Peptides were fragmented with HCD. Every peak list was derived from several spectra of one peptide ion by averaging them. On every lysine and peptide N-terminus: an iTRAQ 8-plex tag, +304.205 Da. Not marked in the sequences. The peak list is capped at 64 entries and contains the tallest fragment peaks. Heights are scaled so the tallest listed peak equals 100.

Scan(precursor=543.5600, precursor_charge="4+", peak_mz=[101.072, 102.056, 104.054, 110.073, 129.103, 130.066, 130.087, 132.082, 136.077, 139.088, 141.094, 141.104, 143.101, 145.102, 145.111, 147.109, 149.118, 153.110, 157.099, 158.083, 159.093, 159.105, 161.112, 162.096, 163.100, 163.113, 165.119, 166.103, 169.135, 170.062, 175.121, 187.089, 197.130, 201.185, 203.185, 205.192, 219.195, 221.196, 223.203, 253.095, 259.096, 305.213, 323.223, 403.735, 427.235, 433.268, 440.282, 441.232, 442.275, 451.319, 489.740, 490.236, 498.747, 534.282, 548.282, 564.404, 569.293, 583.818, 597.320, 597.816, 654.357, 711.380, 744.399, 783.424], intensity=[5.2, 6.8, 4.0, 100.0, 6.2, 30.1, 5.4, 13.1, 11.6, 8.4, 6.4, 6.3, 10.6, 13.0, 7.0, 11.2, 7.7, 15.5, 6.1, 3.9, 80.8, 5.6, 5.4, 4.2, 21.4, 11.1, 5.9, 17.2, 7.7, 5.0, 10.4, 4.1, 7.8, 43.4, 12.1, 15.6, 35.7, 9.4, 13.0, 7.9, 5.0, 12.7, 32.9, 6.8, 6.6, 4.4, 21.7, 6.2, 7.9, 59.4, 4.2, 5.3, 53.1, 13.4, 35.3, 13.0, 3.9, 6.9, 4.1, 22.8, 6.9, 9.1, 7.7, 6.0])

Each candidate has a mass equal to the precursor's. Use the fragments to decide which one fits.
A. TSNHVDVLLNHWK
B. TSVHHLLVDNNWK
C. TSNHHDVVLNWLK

Answer: C, TSNHHDVVLNWLK. Series b and y, matched ions: 2 for A, 1 for B and 9 for C.

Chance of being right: 99%
Fragment annotation:
110.073 H immonium
159.093 W immonium
451.319 y1
498.747 b6^2
548.282 b7^2
597.816 b8^2
564.404 y2
305.213 tag ion
711.380 b10^2
253.095 int HD
744.399 b4
654.357 b9^2
441.232 b5^2
490.236 b6-NH3^2
489.740 b6-H2O^2